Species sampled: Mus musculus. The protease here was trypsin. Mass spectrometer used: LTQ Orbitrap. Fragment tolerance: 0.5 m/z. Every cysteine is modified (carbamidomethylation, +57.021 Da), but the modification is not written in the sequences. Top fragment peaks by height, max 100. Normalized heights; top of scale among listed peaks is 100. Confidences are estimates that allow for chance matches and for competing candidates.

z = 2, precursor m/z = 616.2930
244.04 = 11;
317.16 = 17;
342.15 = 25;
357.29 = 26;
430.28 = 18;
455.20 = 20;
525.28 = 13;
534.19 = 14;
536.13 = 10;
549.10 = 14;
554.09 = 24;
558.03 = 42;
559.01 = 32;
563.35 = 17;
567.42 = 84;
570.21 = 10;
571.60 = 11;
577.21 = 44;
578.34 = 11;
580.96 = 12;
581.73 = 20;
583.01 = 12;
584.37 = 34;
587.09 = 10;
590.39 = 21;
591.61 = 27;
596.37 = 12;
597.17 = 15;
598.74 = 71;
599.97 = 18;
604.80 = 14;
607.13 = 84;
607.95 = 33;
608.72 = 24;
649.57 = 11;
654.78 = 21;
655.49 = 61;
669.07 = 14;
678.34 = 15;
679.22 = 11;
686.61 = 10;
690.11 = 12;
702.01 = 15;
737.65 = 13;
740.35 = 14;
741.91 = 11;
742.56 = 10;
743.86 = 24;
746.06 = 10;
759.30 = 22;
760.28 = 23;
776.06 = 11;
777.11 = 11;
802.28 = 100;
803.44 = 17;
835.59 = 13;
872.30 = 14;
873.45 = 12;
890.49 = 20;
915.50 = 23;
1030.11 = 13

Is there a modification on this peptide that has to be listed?
Yes, the peptide carries phosphorylation on S9.

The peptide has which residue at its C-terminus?
R, arginine.

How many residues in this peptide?
Residues: 10.

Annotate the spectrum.
ion	m/z
y2+ +S[+79.9663]R	342.15
y3+ +L	455.20
y5+ +TV	655.49
y6+ +F	802.28
y7+ +L	915.50
b3+ +NSD	317.16
b4+ +L	430.28
b5+ +F	577.21
b6+ +T	678.34
b8+ +VL	890.49
y2-H3PO4+	244.04
y3-H3PO4+	357.29
b7-H2O+	759.30
p-H3PO4++	567.42
p-H2O++	607.13
b5+ isotope	578.34
y6+ isotope	803.44

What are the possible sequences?
NSDLFTVLS[+79.9663]R, 99%

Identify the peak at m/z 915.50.
m/z 915.50: y7+, the last 7 residues (LFTVLSR), charge 1+.

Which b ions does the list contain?
b3, b4, b5, b6 and b8.

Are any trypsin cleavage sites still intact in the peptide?
Count: 0.